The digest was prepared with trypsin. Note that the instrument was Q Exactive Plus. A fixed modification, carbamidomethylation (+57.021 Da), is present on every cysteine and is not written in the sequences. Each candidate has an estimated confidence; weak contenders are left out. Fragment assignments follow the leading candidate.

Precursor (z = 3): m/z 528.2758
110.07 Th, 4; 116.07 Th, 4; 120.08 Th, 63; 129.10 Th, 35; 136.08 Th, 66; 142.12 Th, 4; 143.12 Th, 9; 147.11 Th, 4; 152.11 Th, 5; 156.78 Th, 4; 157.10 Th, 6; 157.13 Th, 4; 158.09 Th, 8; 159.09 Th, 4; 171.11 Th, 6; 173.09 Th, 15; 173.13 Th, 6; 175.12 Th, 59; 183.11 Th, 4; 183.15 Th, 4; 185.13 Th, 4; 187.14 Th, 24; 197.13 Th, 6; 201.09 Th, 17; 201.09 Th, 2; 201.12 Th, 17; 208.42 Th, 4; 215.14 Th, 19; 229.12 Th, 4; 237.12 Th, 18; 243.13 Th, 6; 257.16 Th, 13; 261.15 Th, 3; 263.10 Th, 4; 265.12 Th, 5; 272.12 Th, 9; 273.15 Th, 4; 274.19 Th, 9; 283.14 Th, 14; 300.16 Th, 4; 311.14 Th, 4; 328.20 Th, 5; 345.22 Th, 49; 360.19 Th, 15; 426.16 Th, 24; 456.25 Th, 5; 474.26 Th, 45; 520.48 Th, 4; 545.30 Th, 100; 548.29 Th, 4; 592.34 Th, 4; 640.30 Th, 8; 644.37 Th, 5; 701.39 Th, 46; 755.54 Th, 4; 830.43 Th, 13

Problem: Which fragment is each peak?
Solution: 175.12 y_1 +R | 274.19 y_2 +V | 345.22 y_3 +A | 474.26 y_4 +E | 545.30 y_5 +A | 273.15 y_5²⁺ | 644.37 y_6 +V | 701.39 y_7 +G | 830.43 y_8 +E | 215.14 b_2 +LT | 640.30 b_5 +YFD | 158.09 y_1-NH3 | 257.16 y_2-NH3 | 328.20 y_3-NH3 | 456.25 y_4-H2O | 197.13 b_2-H2O | 360.19 b_3-H2O | 187.14 a_2 | 129.10 internal GV-CO | 143.12 internal VA-CO | 157.10 internal GV | 171.11 internal VA | 173.09 internal AE-CO | 201.09 internal AE | 201.12 internal DI-CO | 229.12 internal DI | 237.12 internal TY-CO | 243.13 internal IE | 263.10 internal FD | 265.12 internal TY | 272.12 internal AEA | 283.14 internal YF-CO | 300.16 internal IEG | 311.14 internal YF | 426.16 internal YFD | 120.08 immonium F | 136.08 immonium Y

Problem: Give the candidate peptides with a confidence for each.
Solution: LTYFDIEGVAEAVR
Assignment confidence: firm

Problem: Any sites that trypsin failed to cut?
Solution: None.